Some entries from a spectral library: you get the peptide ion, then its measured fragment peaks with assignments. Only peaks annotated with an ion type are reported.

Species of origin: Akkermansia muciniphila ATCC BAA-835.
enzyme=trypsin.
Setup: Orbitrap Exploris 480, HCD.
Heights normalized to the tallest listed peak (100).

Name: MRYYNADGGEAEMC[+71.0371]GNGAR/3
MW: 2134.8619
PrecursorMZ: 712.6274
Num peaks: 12
102.055 39 Imm-E
104.053 19 Imm-M
175.119 19 y1
474.241 75 y5
648.286 100 y6
779.328 82 y7
908.374 48 y8
914.382 36 b7
979.407 32 y9
1028.421 27 b9
1157.466 35 b10
1357.553 18 b12
Match probability: 90%